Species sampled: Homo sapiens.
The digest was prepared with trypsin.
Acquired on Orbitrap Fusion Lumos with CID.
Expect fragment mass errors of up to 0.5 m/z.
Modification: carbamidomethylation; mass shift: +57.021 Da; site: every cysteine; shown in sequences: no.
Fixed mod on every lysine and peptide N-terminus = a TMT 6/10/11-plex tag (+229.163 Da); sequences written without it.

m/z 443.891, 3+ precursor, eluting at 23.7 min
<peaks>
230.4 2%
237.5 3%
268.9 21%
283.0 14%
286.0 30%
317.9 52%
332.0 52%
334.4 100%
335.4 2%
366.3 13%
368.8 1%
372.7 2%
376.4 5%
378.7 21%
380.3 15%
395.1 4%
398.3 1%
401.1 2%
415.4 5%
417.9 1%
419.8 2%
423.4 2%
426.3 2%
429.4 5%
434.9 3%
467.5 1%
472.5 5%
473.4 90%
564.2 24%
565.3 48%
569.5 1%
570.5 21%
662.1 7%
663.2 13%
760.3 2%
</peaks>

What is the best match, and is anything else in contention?
S(ph)VS(ph)PPPK, firm

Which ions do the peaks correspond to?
[(334.4, "y4++"), (473.4, "y2"), (332.0, "b4-H3PO4++"), (565.3, "b3-H3PO4"), (286.0, "y3++"), (570.5, "y3"), (380.3, "b5-H3PO4++"), (663.2, "b3"), (376.4, "y1"), (760.3, "b4"), (398.3, "b2-H3PO4")]

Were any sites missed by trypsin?
There are none.

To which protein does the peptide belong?
Serine/arginine-rich splicing factor 6 (SRSF6, Q13247), residues 314 to 320.

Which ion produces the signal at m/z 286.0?
That's y3++ at m/z 286.0, in other words the last 3 residues (PPK), charge 2+.

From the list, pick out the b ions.
b3 and b4.